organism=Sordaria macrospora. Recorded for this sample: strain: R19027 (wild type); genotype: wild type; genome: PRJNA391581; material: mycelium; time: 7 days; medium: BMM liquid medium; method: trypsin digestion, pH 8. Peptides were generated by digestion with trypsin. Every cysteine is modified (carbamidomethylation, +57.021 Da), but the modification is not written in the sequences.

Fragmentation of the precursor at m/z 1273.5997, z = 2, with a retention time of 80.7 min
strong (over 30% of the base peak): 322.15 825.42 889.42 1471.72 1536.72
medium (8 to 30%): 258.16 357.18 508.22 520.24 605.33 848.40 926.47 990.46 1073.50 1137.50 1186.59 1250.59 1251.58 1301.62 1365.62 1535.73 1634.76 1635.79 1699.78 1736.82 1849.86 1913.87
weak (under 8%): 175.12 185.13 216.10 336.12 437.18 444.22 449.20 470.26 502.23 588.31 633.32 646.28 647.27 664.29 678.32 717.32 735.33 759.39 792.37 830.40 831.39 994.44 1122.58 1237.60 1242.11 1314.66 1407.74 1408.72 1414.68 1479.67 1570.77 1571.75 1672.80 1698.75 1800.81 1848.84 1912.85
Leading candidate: AIYDGLNTYGLDLM(+15.99)TPGGGIADM(+15.99)R
Estimated probability: 99%
Alternative assignments: none
PTMs: oxidation on M14 and oxidation on M23 | Calculated monoisotopic mass: 2545.1829 Da | Mass error: +0.8 ppm | Matched intensity: 76% | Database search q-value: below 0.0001 | Protein: CCT-beta (SMACR_03648, A0A8S9A137) | Measured neutral mass: 2545.185 Da
Peak labels: 889.42 -> y9, 825.42 -> y9-CH4SO, 1471.72 -> y15-CH4SO, 322.15 -> y2, 1301.62 -> y13-CH4SO, 990.46 -> y10, 1365.62 -> y13, 258.16 -> y2-CH4SO, 1186.59 -> y12-CH4SO, 1535.73 -> y15, 1073.50 -> y11-CH4SO, 926.47 -> y10-CH4SO, 1913.87 -> y18, 508.22 -> y4, 1849.86 -> y18-CH4SO, 520.24 -> b5, 1736.82 -> b16-H2O, 1250.59 -> y12, 1137.50 -> y11, 605.33 -> a6, 357.18 -> int. GIAD, 848.40 -> b8, 633.32 -> b6, 1698.75 -> y16, 792.37 -> y8, 831.39 -> b8-NH3, 437.18 -> y3, 994.44 -> b9-NH3, 735.33 -> y7, 830.40 -> b8-H2O, 175.12 -> y1, 216.10 -> int. NT, 185.13 -> b2, 449.20 -> int. IYDG, 336.12 -> int. YDG, 678.32 -> y6, 444.22 -> y4-CH4SO, 502.23 -> b5-H2O